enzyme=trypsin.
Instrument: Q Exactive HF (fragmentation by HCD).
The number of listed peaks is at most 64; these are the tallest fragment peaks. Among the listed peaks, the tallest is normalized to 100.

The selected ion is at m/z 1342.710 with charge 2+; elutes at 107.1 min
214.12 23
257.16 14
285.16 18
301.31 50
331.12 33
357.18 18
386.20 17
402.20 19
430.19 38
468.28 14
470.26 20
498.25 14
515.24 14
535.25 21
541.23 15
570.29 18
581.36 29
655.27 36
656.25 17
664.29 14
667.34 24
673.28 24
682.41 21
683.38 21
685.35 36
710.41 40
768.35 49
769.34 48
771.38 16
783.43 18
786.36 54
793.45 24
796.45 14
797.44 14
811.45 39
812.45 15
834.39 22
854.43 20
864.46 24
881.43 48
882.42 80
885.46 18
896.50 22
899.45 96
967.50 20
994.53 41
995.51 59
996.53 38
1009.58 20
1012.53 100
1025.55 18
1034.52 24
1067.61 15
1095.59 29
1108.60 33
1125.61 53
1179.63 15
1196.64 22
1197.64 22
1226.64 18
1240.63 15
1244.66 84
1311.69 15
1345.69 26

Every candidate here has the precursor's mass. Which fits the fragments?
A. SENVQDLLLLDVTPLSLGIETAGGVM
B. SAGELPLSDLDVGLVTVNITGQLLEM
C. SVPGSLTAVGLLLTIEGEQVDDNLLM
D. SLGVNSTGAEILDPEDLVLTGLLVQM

Option A: SENVQDLLLLDVTPLSLGIETAGGVM. Match counts for b and y ions: 14 for A, 0 for B, 1 for C and 0 for D.

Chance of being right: 0.99
Fragment assignments:
  1012.53 b9
  899.45 b8
  1244.66 y13
  882.42 b8-NH3
  995.51 b9-NH3
  786.36 b7
  1125.61 b10
  768.35 b7-H2O
  881.43 b8-H2O
  769.34 b7-NH3
  994.53 b9-H2O
  430.19 b4
  655.27 b6-H2O
  1108.60 b10-NH3
  331.12 b3
  581.36 internal PLSLGI
  1345.69 y14
  673.28 b6
  1034.52 y11
  214.12 internal NV
  834.39 y9
  535.25 y6
  470.26 internal QDLL
  402.20 a4
  285.16 internal AGGV
  1226.64 y13-H2O
  357.18 internal QDL
  656.25 b6-NH3
  1240.63 b11
  541.23 b5-NH3
  468.28 internal PLSLG
  664.29 y7